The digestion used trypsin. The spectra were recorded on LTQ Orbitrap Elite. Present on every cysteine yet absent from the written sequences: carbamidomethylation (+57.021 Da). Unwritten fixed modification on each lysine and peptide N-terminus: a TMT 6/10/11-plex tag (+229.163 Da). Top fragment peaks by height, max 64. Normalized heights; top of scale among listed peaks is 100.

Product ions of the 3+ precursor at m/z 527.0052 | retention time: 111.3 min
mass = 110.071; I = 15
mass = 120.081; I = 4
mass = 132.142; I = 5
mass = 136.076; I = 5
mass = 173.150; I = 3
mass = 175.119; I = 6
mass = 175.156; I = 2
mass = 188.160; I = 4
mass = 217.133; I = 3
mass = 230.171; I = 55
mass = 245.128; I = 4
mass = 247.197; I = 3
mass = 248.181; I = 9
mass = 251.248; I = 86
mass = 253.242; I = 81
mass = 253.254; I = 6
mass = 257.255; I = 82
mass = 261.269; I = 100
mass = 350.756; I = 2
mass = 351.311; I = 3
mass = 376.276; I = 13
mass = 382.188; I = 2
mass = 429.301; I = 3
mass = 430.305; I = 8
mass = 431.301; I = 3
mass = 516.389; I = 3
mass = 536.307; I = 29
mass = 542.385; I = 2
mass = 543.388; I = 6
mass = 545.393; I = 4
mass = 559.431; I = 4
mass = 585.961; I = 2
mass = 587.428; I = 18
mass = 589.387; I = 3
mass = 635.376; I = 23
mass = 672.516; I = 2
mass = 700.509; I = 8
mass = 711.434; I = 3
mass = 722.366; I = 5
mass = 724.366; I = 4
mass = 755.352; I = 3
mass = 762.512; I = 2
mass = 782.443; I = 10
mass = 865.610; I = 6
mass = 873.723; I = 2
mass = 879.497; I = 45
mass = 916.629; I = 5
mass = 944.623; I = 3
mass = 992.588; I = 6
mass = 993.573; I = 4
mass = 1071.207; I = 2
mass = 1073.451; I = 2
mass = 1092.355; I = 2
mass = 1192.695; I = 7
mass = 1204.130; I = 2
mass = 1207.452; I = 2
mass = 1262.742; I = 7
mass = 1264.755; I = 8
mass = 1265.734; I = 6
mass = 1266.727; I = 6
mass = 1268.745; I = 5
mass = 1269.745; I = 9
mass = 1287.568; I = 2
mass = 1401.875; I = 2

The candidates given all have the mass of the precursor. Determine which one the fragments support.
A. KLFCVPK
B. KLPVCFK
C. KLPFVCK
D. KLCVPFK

C, peptide KLPFVCK.

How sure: 99%
Peaks accounted for: imm F at 120.081; whole tag at 230.171; b2++ at 350.756; y1 at 376.276; y2 at 536.307; a1 at 559.431; b1 at 587.428; y3 at 635.376; a2 at 672.516; b2 at 700.509; y4 at 782.443; y5 at 879.497; y6 at 992.588